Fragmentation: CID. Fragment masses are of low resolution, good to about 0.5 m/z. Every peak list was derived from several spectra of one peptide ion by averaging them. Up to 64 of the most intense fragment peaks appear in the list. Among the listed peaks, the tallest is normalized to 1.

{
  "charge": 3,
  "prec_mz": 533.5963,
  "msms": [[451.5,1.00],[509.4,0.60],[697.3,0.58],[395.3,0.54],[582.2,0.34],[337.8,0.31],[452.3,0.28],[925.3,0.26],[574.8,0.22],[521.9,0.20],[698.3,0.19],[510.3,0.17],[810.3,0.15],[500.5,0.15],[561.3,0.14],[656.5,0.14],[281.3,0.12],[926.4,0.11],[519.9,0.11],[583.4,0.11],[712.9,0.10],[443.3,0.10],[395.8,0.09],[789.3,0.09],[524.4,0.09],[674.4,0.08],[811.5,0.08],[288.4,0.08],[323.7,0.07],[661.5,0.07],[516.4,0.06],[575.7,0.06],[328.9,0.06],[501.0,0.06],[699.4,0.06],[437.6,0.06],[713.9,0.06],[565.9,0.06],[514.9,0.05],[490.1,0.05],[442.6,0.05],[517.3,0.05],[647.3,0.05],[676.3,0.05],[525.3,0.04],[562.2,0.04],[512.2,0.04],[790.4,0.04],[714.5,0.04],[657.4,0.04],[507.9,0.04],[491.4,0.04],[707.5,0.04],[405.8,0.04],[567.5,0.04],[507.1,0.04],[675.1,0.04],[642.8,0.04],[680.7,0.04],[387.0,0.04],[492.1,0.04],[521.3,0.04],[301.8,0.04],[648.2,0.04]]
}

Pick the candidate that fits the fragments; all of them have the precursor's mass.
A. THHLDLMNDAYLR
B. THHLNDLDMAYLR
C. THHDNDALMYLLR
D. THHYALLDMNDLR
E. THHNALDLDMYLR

E - THHNALDLDMYLR.

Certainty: confident, 99%
Identified fragments:
451.5 → b8++ or y3+
509.4 → b9++
697.3 → y5+
395.3 → b7++
582.2 → y4+
337.8 → b6++
925.3 → y7+
574.8 → b10++
698.3 → y5+ isotope
810.3 → y6+
561.3 → b5+
656.5 → b11++
281.3 → b5++
926.4 → y7+ isotope
519.9 → y8++
712.9 → b12++
789.3 → b7+
674.4 → b6+
490.1 → b4+
562.2 → b5+ isotope
790.4 → b7+ isotope
405.8 → y6++